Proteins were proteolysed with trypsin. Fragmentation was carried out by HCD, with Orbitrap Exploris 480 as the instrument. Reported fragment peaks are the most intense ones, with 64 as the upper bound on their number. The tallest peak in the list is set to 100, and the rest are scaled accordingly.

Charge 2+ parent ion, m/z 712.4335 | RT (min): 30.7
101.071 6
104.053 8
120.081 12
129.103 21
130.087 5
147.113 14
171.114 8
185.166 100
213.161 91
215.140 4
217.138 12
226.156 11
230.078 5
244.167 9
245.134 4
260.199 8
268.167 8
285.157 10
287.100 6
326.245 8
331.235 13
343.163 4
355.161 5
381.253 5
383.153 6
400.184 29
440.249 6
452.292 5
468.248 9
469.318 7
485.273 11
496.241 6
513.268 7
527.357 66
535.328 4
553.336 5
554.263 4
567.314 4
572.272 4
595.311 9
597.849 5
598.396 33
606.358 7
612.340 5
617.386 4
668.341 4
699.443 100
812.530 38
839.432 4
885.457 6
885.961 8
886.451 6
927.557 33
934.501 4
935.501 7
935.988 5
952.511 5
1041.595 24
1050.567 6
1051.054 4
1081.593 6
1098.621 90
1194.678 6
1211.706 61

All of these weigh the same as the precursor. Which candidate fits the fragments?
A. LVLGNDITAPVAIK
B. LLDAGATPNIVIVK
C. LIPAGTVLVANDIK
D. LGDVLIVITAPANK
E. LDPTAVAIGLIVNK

Option A. b and y ions with a match: 15 for A, 1 for B, 4 for C, 2 for D and 1 for E.

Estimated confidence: near certain, 99%
Assignments: {"y1-18": 129.103, "y1-17": 130.087, "y1": 147.113, "int. LG": 171.114, "a2": 185.166, "b2": 213.161, "int. IT": 215.140, "int. ND": 230.078, "y2": 260.199, "int. APV": 268.167, "int. LGN": 285.157, "int. GND": 287.100, "b3": 326.245, "y3": 331.235, "int. NDI": 343.163, "int. PVAI": 381.253, "int. LGND": 400.184, "y5": 527.357, "b6-17": 595.311, "y12-17^2": 597.849, "y6": 598.396, "y12^2": 606.358, "b6": 612.340, "y7": 699.443, "y8": 812.530, "y9": 927.557, "y10": 1041.595, "y11-17": 1081.593, "y11": 1098.621, "y12-17": 1194.678, "y12": 1211.706}